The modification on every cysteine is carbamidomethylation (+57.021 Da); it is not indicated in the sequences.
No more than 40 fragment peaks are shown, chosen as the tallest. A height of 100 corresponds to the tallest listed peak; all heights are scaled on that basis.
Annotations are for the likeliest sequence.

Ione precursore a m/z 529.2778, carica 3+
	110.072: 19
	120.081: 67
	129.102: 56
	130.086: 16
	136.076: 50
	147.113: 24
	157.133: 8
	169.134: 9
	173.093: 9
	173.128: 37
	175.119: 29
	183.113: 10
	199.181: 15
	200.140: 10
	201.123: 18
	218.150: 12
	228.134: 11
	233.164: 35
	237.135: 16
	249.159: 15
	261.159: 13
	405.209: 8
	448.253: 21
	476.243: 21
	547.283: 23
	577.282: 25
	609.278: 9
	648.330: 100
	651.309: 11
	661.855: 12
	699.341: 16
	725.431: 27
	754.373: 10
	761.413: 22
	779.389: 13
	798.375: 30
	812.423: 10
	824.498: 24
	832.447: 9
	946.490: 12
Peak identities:
175.119 → y1 +R
448.253 → y4 +TAT
648.330 → y6 +AE
761.413 → y7 +L
832.447 → y8 +A
946.490 → y9 +N
201.123 → b2 +TV
754.373 → b7
183.113 → b2-H2O
173.128 → a2
Candidate peptides:
#1 TVQDPVNALAETATR [0.99]
PTMs: none | Molecular formula: C66H112N20O25 | Calculated mass: 1584.8107 Da | Bond coverage: 7 of 14 | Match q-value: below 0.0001 | Protein match: Eukaryotic translation initiation factor 4H (100114300, A0A7M7HDG2) | Location: 261-275 | Stretches of unproven order: T1-V2, Q3-V6, A10-E11, T12-T14

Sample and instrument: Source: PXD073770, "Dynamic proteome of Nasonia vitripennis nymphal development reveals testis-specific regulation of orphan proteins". The sample comes from Nasonia vitripennis. The proteins had been digested by trypsin. The experiment used Q Exactive HF as its mass spectrometer.